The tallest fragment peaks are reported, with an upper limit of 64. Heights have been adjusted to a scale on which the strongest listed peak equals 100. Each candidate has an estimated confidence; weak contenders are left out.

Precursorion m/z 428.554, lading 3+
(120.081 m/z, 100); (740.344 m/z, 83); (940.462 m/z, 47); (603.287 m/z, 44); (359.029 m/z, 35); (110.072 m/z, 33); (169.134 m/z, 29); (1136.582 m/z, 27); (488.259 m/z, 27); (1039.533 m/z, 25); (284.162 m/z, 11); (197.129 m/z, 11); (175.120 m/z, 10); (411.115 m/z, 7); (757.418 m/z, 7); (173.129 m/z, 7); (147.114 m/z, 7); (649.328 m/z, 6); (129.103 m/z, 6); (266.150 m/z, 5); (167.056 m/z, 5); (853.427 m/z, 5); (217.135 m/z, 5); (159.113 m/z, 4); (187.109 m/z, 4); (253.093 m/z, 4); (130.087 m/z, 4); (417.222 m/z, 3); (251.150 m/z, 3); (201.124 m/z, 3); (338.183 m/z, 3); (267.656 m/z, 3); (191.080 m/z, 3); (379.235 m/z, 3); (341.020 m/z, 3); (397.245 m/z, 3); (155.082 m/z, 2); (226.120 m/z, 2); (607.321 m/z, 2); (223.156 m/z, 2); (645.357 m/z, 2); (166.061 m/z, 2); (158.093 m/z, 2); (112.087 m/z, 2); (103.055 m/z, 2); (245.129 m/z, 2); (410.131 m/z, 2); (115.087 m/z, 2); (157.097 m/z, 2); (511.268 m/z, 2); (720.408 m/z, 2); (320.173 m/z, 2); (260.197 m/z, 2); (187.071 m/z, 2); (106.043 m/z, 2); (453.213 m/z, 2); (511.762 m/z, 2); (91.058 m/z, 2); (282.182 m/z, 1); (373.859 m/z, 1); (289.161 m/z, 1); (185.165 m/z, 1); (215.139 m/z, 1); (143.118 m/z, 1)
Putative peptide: FPVSIHDAQNR [very strong, 99%]
Mods: none | Chemical formula: C56H86N18O17 | Calculated mass: 1282.6418 Da | Bonds covered: 10 of 10 | Protein match: General stress protein 16U (yceD7, A0ABY3Z3W7) | Precursor neutral mass: 1282.640 Da | Peptide ends: one end was not made by the enzyme
Peaks accounted for: [(110.07, "immonium H"), (112.09, "immonium R-NH3"), (120.08, "immonium F"), (158.09, "y1-NH3"), (159.11, "int VS-CO"), (169.13, "int PV-CO"), (173.13, "int SI-CO"), (175.12, "y1"), (187.07, "int DA"), (187.11, "int VS"), (197.13, "int PV"), (201.12, "int SI"), (217.14, "a2"), (223.16, "int IH-CO"), (245.13, "b2"), (251.15, "int IH"), (253.09, "int HD"), (266.15, "int PVS-H2O"), (284.16, "int PVS"), (289.16, "y2"), (320.17, "int SIH-H2O"), (338.18, "int SIH"), (397.25, "int PVSI"), (417.22, "y3"), (453.21, "int SIHD"), (488.26, "y4"), (511.27, "y9-H2O^2"), (603.29, "y5"), (649.33, "int PVSIHD"), (740.34, "y6"), (853.43, "y7"), (940.46, "y8"), (1039.53, "y9"), (1136.58, "y10")]

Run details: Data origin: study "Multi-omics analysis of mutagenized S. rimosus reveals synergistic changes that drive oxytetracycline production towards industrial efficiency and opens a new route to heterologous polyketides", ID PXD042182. Organism(s): Streptomyces rimosus subsp. rimosus. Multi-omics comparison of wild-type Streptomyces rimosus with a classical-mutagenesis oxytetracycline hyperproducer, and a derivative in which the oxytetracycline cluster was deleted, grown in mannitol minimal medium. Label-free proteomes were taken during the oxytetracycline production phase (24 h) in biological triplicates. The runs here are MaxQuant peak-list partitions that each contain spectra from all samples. Sample conditions: material: cells. Proteolysis was carried out with trypsin. Acquired on Q Exactive HF. Processing: isotope clusters collapsed and converted to charge 1; other peaks left as measured.